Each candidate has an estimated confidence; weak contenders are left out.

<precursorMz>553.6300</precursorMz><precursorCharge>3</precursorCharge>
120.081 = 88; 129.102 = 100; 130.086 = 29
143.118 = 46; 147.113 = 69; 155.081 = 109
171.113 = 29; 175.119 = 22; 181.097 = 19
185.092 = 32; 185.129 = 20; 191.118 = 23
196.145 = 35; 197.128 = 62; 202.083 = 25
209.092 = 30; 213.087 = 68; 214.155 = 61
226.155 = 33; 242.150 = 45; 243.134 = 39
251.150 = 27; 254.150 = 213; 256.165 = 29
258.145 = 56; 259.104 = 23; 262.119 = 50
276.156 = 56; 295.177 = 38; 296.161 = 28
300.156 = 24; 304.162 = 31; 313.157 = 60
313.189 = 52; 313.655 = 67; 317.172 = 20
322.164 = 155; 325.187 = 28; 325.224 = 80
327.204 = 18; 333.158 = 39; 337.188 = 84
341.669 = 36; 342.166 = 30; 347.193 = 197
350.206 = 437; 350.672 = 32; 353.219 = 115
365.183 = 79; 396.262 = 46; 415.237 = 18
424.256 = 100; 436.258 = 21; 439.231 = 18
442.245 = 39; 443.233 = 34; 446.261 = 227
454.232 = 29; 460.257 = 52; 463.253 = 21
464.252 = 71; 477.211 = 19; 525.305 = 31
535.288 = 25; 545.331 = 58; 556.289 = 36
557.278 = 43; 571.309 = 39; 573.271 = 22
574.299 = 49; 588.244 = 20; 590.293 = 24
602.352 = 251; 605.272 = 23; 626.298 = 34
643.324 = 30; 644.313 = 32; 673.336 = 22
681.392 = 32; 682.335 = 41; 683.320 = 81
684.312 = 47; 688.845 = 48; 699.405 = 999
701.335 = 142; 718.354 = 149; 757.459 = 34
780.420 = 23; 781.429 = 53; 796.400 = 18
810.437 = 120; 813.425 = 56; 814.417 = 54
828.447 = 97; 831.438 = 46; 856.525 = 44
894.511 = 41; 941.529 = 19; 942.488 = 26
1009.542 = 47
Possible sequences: {"QIAFNSGLEPGVVAEK": "confident"}
Modified residues: none
Theoretical neutral mass: 1657.8675 Da
Share of listed intensity explained: 67%
Backbone bonds with an ion: 13 of 15
Observed mass: 1657.868 Da
Residues the ladder does not order: Q1-I2, S6-G7
Assigned peaks:
| m/z | ion |
|---|---|
| 147.11 | y1 |
| 276.16 | y2 |
| 347.19 | y3 |
| 446.26 | y4 |
| 545.33 | y5 |
| 602.35 | y6 |
| 699.41 | y7 |
| 350.21 | y7++ |
| 828.45 | y8 |
| 941.53 | y9 |
| 242.15 | b2 |
| 313.19 | b3 |
| 460.26 | b4 |
| 574.30 | b5 |
| 718.35 | b7 |
| 831.44 | b8 |
| 129.10 | y1-H2O |
| 130.09 | y1-NH3 |
| 258.15 | y2-H2O |
| 681.39 | y7-H2O |
| 810.44 | y8-H2O |
| 295.18 | b3-H2O |
| 296.16 | b3-NH3 |
| 442.25 | b4-H2O |
| 443.23 | b4-NH3 |
| 556.29 | b5-H2O |
| 557.28 | b5-NH3 |
| 643.32 | b6-H2O |
| 813.43 | b8-H2O |
| 814.42 | b8-NH3 |
| 214.16 | a2 |
| 143.12 | GL-CO internal |
| 155.08 | PG internal |
| 171.11 | GL internal |
| 185.13 | IA internal |
| 202.08 | NS internal |
| 243.13 | LE internal |
| 254.15 | PGV internal |
| 256.17 | GVV internal |
| 259.10 | NSG internal |
| 262.12 | FN internal |
| 300.16 | GLE internal |
| 327.20 | GVVA internal |
| 333.16 | AFN internal |
| 353.22 | PGVV internal |
| 424.26 | PGVVA internal |
| 120.08 | imm F |

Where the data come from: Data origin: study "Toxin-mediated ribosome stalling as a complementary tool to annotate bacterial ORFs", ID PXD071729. Sample from Mycobacterium tuberculosis H37Rv. Peptides were produced with trypsin as the protease. What were the spectra measured on? Orbitrap Eclipse.